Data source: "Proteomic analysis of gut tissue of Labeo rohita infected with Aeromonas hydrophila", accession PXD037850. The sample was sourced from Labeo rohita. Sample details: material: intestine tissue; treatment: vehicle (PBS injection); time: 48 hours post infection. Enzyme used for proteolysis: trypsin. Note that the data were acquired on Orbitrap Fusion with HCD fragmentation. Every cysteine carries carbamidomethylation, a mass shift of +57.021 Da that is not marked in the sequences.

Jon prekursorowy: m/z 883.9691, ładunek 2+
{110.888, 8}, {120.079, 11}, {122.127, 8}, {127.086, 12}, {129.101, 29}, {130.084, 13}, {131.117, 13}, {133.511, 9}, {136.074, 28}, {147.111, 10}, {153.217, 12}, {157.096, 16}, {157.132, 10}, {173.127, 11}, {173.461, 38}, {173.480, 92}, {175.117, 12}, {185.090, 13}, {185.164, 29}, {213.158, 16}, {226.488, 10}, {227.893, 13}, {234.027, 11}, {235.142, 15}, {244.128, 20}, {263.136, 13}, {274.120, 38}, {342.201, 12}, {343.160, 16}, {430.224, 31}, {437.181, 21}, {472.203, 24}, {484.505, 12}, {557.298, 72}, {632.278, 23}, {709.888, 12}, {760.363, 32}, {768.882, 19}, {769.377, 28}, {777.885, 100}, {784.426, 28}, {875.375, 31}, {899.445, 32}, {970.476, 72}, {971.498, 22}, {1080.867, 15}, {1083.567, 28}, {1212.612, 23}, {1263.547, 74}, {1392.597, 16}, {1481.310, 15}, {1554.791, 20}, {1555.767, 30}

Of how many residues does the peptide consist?
Length: 17 residues.

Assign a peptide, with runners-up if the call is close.
1. VIPSGTELADNLPTSPR (0.99)

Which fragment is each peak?
175.117 (y1), 185.164 (a2), 213.158 (b2), 343.160 (int(DNL)), 472.203 (int(PSGTE)), 557.298 (y5), 768.882 (y15-H2O^2), 769.377 (y15-NH3^2), 777.885 (y15^2), 784.426 (y7), 899.445 (y8), 970.476 (y9), 1083.567 (y10), 1212.612 (y11)